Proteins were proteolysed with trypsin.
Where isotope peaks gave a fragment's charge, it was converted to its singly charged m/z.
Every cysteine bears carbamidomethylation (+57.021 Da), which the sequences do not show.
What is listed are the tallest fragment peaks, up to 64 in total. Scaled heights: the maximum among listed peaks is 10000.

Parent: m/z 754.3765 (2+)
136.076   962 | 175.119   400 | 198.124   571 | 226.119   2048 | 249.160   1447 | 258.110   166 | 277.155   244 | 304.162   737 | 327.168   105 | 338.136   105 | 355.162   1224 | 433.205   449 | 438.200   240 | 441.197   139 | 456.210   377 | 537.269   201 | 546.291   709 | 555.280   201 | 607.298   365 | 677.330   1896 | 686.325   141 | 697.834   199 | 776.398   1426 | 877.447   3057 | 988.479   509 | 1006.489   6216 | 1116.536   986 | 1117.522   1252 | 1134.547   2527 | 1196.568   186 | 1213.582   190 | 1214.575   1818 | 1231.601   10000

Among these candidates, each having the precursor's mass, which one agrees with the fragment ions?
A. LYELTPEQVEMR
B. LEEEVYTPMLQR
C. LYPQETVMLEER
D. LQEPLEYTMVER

C, that is, LYPQETVMLEER. Ion types: b and y; matched: 4 for A, 2 for B, 12 for C and 3 for D.

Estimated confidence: 99%
Fragment ions: 136.076 is immonium Y | 175.119 is y1 | 198.124 is int PQ-CO | 226.119 is int PQ | 249.160 is a2 | 258.110 is int QE | 277.155 is b2 | 304.162 is y2 | 355.162 is int PQE | 433.205 is y3 | 456.210 is int PQET | 546.291 is y4 | 555.280 is int PQETV | 607.298 is y10-H2O++ | 677.330 is y5 | 697.834 is y11++ | 776.398 is y6 | 877.447 is y7 | 988.479 is y8-H2O | 1006.489 is y8 | 1116.536 is y9-H2O | 1117.522 is y9-NH3 | 1134.547 is y9 | 1213.582 is y10-H2O | 1214.575 is y10-NH3 | 1231.601 is y10